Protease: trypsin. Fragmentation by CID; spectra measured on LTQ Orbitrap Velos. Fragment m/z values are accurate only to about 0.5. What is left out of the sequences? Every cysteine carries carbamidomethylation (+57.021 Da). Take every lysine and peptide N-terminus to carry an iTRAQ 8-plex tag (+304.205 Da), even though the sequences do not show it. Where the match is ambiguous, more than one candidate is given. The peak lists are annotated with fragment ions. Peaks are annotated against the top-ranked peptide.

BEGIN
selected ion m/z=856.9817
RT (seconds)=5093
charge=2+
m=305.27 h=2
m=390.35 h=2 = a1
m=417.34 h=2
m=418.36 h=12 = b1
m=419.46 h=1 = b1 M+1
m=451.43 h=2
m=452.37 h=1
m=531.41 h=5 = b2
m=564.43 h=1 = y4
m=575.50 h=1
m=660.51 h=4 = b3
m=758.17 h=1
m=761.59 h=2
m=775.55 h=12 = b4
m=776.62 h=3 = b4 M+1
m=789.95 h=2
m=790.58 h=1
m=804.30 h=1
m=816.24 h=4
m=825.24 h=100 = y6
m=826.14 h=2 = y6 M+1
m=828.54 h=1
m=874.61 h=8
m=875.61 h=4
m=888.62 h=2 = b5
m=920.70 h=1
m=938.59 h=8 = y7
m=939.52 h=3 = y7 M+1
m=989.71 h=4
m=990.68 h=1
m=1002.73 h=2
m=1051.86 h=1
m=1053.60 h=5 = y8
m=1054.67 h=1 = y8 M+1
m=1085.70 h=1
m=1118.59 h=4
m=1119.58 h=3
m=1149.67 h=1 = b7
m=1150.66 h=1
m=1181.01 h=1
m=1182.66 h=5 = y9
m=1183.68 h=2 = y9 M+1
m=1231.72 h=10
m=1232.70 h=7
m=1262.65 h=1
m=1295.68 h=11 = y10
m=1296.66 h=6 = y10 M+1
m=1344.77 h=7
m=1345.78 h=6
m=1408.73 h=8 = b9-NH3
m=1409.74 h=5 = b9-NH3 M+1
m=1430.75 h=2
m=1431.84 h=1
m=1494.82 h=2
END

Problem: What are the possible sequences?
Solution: ILEDLNM[+15.9949]LYIR (99%)

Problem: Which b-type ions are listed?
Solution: b1, b2, b3, b4, b5 and b7.